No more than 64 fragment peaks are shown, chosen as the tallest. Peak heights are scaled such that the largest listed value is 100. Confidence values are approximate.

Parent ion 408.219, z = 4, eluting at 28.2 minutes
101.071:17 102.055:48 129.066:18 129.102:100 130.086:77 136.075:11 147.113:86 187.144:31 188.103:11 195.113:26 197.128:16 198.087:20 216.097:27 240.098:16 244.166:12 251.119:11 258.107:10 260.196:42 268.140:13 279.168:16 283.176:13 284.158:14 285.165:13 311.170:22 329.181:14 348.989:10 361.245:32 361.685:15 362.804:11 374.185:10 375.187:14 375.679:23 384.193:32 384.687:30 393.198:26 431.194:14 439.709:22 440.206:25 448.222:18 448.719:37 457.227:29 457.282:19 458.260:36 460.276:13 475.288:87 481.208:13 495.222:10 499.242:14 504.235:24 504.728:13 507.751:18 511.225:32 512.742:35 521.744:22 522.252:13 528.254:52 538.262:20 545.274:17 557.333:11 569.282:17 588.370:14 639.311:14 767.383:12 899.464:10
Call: QRNEKEQELNTLK
Reliability: very high, 99%
Not ruled out: n/a
Formula: C67H116N22O25
Monoisotopic mass: 1628.8482 Da
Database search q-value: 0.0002
Protein match: DNA topoisomerase 2-alpha (Top2a, Q01320)
Residues: 1144-1156
Protein's organism: Mus musculus
Stretches of unproven order: Q1-R2, N3-E4, K5-E6
Annotation: 147.113 y1, 260.196 y2, 361.245 y3, 475.288 y4, 588.370 y5, 285.165 b2, 528.254 b4, 393.198 b6++, 457.227 b7++, 521.744 b8++, 129.102 y1-H2O, 130.086 y1-NH3, 457.282 y4-H2O, 458.260 y4-NH3, 268.140 b2-NH3, 511.225 b4-NH3, 639.311 b5-NH3, 767.383 b6-H2O, 384.193 b6-H2O++, 384.687 b6-NH3++, 448.222 b7-H2O++, 448.719 b7-NH3++, 512.742 b8-H2O++, 569.282 b9-H2O++, 101.071 a1, 188.103 NT-CO internal, 198.087 NT-H2O internal, 216.097 NT internal, 240.098 EQ-H2O internal, 258.107 EQ internal, 311.170 LNT-H2O internal, 329.181 LNT internal, 102.055 immonium E

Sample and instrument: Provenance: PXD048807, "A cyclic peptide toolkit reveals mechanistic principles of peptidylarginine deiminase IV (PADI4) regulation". Sample: Mus musculus. Sample conditions: strain: E14 mouse embryonic stem cells; material: cell lysate; genotype: stable expression of human PADI4; extract: cyclic peptide pull-down. enzyme=trypsin. The mass spectrometer used was Q Exactive, with HCD as the fragmentation method.